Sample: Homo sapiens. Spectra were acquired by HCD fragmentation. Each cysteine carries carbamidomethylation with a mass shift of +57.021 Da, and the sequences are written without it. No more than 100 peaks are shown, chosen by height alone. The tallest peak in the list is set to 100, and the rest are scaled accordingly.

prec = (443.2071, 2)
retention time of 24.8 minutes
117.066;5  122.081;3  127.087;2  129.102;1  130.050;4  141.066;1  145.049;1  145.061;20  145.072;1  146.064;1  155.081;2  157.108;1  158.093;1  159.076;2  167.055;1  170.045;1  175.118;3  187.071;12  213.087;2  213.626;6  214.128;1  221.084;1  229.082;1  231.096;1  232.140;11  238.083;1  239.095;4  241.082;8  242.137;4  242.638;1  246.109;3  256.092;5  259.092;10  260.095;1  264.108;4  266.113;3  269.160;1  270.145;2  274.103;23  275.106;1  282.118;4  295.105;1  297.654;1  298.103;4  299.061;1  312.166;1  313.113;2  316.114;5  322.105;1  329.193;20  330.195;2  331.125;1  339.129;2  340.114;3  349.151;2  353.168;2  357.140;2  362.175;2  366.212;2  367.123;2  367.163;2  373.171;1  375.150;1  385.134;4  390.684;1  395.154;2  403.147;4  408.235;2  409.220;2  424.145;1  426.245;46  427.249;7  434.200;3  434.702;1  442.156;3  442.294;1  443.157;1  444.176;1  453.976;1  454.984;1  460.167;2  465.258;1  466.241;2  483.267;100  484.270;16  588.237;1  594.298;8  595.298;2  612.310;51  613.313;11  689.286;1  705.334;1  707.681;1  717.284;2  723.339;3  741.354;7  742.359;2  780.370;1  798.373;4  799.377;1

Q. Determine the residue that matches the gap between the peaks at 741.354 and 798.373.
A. The distance between the peaks is 57.019, which fits the residue mass of glycine (G), 57.021.

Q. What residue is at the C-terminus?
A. Arginine, symbol R.

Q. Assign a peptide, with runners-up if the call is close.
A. SGEEGPPGR [99%]

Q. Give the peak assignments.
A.
- y(5), 483.267
- y(6), 612.310
- y(4), 426.245
- b(3), 274.103
- b(2), 145.061
- y(3), 329.193
- y(5) M+1, 484.270
- int GE, 187.071
- y(6) M+1, 613.313
- y(2), 232.140
- int EE, 259.092
- int EE-H2O, 241.082
- y(6)-H2O, 594.298
- y(4) M+1, 427.249
- y(7), 741.354
- y(4)++, 213.626
- int GEE, 316.114
- a(2), 117.066
- b(3)-H2O, 256.092
- b(4), 403.147
- y(8), 798.373
- y(5)++, 242.137
- int GEE-H2O, 298.103
- b(4)-H2O, 385.134
- y(1), 175.118
- parent-H2O++, 434.200
- a(3), 246.109
- y(7)-H2O, 723.339
- y(6)-H2O M+1, 595.298
- int GE-CO, 159.076
- b(5), 460.167
- y(3) M+1, 330.195
- int GP, 155.081
- int GP-CO, 127.087
- y(7)-H2O++, 362.175
- y(4)-H2O, 408.235
- y(4)-NH3, 409.220
- y(5)-NH3, 466.241
- y(7) M+1, 742.359
- int EE-CO, 231.096
- a(4), 375.150
- b(3) M+1, 275.106
- y(5)++ M+1, 242.638
- y(8) M+1, 799.377
- y(8)-H2O++, 390.684
- y(3)-NH3, 312.166
- y(1)-NH3, 158.093
- y(8)-H2O, 780.370
- parent-H2O++ M+1, 434.702
- b(2) M+1, 146.064
- y(6)-H2O++, 297.654
- int EE M+1, 260.095
- y(2)-H2O, 214.128
- y(1)-H2O, 157.108